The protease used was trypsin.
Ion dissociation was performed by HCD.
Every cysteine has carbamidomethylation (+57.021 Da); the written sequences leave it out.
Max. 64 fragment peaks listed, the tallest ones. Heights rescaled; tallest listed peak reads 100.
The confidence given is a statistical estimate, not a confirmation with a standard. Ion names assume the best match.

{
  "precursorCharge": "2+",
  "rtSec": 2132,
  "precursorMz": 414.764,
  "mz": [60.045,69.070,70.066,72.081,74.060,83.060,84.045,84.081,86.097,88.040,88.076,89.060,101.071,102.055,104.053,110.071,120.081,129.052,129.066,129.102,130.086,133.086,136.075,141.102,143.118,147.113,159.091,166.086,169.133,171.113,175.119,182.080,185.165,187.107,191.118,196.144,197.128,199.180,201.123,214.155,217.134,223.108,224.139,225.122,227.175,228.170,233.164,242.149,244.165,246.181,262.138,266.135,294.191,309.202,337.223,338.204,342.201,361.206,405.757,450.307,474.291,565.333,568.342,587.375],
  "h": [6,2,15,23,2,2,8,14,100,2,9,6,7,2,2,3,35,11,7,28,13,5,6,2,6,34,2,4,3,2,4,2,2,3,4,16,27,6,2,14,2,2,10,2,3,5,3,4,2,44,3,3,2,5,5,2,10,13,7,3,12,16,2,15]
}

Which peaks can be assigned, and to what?
147.113 is y1+ | 246.181 is y2+ | 361.206 is y3+ | 474.291 is y4+ | 587.375 is y5+ | 294.191 is y5++ | 242.149 is b2+ | 129.102 is y1-H2O+ | 130.086 is y1-NH3+ | 228.170 is y2-H2O+ | 224.139 is b2-H2O+ | 225.122 is b2-NH3+ | 337.223 is b3-H2O+ | 338.204 is b3-NH3+ | 450.307 is b4-H2O+ | 565.333 is b5-H2O+ | 101.071 is a1+ | 214.155 is a2+ | 405.757 is p-H2O++ | 199.180 is IL-CO internal | 227.175 is IL internal | 342.201 is LLD internal | 72.081 is Imm-V | 84.045 is Imm-Q-NH3 | 84.081 is Imm-K-NH3 | 86.097 is Imm-L/I | 88.040 is Imm-D

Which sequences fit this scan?
QILLDVK
Confidence: very strong
Alternatives: nothing close

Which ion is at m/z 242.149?
The ion observed at m/z 242.149 is b2+. It represents the first 2 residues (QI), charge 1+.

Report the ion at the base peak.
The signal at m/z 86.097 corresponds to Imm-L/I, namely the immonium ion of leucine or isoleucine.

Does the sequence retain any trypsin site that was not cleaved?
None were missed.

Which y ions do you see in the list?
y1, y2, y3, y4 and y5.